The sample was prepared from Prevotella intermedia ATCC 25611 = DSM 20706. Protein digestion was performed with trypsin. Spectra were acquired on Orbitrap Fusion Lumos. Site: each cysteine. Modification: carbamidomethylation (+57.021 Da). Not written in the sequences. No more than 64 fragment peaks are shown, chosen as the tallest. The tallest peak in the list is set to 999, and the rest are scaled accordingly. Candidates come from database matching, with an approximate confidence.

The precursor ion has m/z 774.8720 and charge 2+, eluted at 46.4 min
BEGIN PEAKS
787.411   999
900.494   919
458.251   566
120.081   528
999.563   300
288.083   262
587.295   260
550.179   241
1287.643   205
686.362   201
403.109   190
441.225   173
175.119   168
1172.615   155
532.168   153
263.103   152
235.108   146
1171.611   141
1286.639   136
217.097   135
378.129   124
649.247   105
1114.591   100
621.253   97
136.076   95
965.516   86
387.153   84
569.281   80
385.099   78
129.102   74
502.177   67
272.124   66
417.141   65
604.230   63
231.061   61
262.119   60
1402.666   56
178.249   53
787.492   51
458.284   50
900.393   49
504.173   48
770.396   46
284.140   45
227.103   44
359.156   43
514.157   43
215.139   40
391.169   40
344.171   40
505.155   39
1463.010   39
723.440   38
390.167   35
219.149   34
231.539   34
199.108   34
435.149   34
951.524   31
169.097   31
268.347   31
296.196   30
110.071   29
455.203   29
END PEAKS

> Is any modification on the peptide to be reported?
Affirmative: deamidation on N2.

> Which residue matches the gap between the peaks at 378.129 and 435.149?
The distance between the peaks is 57.020, which fits the residue mass of glycine (G), 57.021.

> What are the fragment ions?
175.12: y1 | 458.25: y3 | 587.30: y4 | 686.36: y5 | 787.41: y6 | 900.49: y7 | 999.56: y8 | 1114.59: y9 | 1171.61: y10 | 1286.64: y11 | 263.10: b2 | 378.13: b3 | 435.15: b4 | 550.18: b5 | 649.25: b6 | 344.17: y2-NH3 | 441.23: y3-NH3 | 569.28: y4-H2O | 417.14: b4-H2O | 532.17: b5-H2O | 235.11: a2 | 621.25: a6 | 199.11: EP-CO internal | 215.14: IT internal | 227.10: EP internal | 231.06: N[Deamidated]D internal | 272.12: GDV internal | 284.14: PW internal | 288.08: N[Deamidated]DG internal | 387.15: DGDV internal | 403.11: N[Deamidated]DGD internal | 120.08: imm F | 1172.62: y10 iso1 | 1287.64: y11 iso1

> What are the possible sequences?
- FN[Deamidated]DGDVITVEPWR | high